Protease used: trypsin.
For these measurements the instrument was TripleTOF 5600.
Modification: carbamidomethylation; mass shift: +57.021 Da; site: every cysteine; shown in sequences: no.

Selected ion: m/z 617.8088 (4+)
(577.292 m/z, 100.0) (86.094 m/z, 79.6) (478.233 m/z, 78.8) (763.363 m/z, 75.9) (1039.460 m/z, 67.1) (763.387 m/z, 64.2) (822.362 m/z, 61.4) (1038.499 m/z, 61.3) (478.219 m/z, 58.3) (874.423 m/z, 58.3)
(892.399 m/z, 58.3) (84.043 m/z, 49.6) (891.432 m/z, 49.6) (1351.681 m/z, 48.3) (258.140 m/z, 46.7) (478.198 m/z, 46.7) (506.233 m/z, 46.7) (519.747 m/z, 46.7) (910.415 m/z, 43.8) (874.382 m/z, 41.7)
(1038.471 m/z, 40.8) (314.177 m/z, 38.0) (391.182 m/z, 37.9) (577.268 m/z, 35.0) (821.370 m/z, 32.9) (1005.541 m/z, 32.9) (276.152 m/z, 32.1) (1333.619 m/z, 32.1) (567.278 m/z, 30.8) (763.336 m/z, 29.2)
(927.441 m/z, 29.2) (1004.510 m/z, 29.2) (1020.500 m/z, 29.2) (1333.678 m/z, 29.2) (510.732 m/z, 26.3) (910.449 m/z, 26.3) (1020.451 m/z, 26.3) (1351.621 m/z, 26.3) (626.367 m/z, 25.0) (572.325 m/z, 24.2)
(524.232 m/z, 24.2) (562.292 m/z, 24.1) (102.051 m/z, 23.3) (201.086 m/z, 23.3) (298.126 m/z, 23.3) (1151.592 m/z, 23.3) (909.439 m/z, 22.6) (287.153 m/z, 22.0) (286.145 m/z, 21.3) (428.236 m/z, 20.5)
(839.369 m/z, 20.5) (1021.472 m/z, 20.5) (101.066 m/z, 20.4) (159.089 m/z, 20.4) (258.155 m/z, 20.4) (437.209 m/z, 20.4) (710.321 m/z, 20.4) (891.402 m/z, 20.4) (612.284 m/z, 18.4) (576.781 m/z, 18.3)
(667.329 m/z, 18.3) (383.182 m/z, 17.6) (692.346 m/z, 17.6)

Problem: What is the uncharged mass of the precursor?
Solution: The neutral mass is 2467.206 Da, from (m/z − 1.00728) × 4.

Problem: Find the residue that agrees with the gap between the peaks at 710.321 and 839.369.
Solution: It works out to 129.048, which fits glutamate (E) (residue mass 129.043).

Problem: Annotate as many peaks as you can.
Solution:
276.152  y_2 +EK
391.182  y_3 +D
478.219  y_4 +S
577.292  y_5 +V
763.363  y_6 +W
891.432  y_7 +Q
1004.510  y_8 +I
710.321  b_6
839.369  b_7 +E
910.415  b_8 +A
1038.471  b_9 +Q
1351.621  b_12 +IAE
258.140  y_2-H2O
874.382  y_7-NH3
437.209  y_7-H2O(2+)
506.233  b_5-H2O
821.370  b_7-H2O
892.399  b_8-H2O
1020.451  b_9-H2O
510.732  b_9-H2O(2+)
567.278  b_10-H2O(2+)
1333.619  b_12-H2O
201.086  int(EA)
86.094  immonium L/I

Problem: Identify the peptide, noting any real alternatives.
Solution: ESVAHWEAQIAEIIQWVSDEK
Assignment confidence: 99%
Not ruled out: none

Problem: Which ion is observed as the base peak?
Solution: You are looking at y_5 at m/z 577.292, which corresponds to the last 5 residues (VSDEK), charge 1+.

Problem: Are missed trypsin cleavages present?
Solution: No, none.